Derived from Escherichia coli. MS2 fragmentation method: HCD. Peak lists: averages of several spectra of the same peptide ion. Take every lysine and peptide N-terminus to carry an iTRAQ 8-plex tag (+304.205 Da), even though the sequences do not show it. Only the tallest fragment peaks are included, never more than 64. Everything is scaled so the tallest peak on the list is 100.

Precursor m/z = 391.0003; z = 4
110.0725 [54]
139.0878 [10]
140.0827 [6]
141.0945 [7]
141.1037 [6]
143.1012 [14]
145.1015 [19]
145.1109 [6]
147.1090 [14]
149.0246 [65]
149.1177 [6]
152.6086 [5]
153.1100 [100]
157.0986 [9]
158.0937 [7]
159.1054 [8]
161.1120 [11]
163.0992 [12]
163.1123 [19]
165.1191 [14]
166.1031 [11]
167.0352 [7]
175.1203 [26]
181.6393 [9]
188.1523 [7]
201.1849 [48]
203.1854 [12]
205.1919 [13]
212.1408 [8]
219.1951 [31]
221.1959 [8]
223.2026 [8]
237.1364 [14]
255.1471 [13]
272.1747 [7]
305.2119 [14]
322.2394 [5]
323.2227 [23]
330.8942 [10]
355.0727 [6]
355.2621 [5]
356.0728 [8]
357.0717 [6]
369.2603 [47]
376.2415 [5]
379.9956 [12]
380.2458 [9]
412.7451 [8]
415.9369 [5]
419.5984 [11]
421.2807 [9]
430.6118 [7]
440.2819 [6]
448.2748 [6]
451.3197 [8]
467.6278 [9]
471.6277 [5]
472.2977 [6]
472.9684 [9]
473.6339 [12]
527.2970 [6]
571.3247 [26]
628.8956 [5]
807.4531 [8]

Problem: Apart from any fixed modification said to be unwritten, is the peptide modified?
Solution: Modifications to report: none.

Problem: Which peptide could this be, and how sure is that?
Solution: KPRPTTPR
How sure: 0.99

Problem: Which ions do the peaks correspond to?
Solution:
175.1203  y1
272.1747  y2
571.3247  y5
412.7451  y7(2+)
369.2603  b1(2+)
330.8942  b3(3+)
430.6118  b6(3+)
158.0937  y1-17
255.1471  y2-17
807.4531  y7-17
305.2119  whole tag

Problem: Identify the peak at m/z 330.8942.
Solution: m/z 330.8942, ion b3(3+), the first 3 residues (KPR), charge 3+.